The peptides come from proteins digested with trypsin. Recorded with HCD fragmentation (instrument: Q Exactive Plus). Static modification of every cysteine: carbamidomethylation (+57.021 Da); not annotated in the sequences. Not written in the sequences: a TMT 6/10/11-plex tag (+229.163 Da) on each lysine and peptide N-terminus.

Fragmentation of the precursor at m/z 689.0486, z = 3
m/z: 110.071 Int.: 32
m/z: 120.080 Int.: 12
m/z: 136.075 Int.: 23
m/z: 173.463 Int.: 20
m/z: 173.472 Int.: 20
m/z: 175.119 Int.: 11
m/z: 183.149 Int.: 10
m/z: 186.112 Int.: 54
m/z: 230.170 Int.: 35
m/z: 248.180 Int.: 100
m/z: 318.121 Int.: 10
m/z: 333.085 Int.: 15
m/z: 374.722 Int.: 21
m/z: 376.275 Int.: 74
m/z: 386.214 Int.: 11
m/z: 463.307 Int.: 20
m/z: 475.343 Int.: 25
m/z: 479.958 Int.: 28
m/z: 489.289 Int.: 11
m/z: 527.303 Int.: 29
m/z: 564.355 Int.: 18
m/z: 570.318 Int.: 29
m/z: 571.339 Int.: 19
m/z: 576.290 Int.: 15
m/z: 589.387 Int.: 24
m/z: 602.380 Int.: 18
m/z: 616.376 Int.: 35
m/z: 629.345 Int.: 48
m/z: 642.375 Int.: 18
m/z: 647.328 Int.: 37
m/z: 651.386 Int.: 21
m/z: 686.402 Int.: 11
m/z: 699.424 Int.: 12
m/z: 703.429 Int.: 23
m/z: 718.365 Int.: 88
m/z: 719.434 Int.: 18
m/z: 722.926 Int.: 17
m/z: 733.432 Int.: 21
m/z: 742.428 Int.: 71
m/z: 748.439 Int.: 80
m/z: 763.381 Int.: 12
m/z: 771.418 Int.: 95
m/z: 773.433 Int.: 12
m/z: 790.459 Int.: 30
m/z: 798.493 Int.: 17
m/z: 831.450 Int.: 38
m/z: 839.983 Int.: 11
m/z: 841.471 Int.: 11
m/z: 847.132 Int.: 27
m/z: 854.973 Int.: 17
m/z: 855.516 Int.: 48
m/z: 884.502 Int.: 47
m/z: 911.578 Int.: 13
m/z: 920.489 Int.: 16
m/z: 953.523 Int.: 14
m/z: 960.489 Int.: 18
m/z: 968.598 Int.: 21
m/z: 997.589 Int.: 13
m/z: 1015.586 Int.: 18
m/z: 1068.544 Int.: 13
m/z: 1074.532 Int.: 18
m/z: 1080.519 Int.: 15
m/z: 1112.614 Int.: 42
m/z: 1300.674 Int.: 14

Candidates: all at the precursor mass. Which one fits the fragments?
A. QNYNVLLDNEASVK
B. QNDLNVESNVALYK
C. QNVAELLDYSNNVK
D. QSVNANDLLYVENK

C. Matched ions (b and y): 2 for A, 1 for B, 13 for C and 1 for D.

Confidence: 0.99
Fragment annotation:
- 376.275: y_1
- 475.343: y_2
- 589.387: y_3
- 703.429: y_4
- 790.459: y_5
- 953.523: y_6
- 1068.544: y_7
- 571.339: b_3
- 642.375: b_4
- 771.418: b_5
- 884.502: b_6
- 997.589: b_7
- 1112.614: b_8
- 686.402: y_4-17
- 773.433: y_5-17
- 136.075: imm(Y)
- 230.170: cleaved tag